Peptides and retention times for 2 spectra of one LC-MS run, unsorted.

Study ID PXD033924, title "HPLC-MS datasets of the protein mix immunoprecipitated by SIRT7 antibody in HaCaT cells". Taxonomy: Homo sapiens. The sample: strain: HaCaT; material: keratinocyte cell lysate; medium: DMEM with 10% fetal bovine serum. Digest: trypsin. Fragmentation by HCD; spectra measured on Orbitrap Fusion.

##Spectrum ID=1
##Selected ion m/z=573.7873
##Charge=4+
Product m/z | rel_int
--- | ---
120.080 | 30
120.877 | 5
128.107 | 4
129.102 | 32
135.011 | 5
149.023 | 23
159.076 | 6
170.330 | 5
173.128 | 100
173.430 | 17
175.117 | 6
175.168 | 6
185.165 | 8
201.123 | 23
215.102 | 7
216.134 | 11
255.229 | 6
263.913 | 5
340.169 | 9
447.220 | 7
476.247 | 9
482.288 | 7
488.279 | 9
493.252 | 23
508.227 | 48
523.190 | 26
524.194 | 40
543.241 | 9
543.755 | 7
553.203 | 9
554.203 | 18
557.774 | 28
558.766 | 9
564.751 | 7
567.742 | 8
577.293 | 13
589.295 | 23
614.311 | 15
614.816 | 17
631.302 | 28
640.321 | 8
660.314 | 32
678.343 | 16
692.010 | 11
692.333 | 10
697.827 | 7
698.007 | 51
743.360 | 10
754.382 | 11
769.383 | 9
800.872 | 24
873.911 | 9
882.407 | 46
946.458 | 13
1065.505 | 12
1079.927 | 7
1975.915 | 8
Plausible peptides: {"SILSKYDEELEGERPHSFR": "confident, 99%"}
Interpreted peaks: 120.08 (immonium F), 173.13 (a2), 175.12 (y1), 201.12 (b2), 216.13 (internal-SK), 493.25 (y8(2+)), 557.77 (y9(2+)), 614.31 (y10(2+)), 614.82 (y10(2+) 13C), 631.30 (y15(3+)), 660.31 (y16(3+)), 698.01 (y17(3+)), 743.36 (y12(2+)), 800.87 (y13(2+)), 882.41 (y14(2+)), 946.46 (y15(2+)), 1065.51 (b9)
Retention time: 55.1 min

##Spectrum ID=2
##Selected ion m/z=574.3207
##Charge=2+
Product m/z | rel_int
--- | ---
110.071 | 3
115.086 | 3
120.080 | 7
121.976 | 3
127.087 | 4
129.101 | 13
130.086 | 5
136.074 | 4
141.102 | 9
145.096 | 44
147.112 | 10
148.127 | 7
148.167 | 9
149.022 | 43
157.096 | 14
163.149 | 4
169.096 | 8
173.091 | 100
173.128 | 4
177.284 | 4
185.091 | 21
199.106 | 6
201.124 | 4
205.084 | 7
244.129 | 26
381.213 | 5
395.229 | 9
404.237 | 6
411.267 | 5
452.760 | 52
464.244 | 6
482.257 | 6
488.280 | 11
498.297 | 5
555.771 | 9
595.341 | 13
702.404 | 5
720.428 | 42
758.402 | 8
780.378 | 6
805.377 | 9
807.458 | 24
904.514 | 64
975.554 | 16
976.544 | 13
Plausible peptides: {"TAAPSPSLLYK": "confident, 99%"}
Interpreted peaks: 129.10 (y1-H2O), 130.09 (y1-NH3), 136.07 (immonium Y), 141.10 (internal-AP-CO), 145.10 (a2), 147.11 (y1), 157.10 (internal-PS-CO), 169.10 (internal-AP), 173.09 (b2), 173.13 (internal-SL-CO), 185.09 (internal-PS), 201.12 (internal-SL), 244.13 (b3), 395.23 (y7-H2O(2+)), 404.24 (y7(2+)), 452.76 (y8(2+)), 482.26 (internal-PSPSL), 488.28 (y9(2+)), 595.34 (internal-PSPSLL), 720.43 (y6), 807.46 (y7), 904.51 (y8), 975.55 (y9)
Retention time: 40.2 min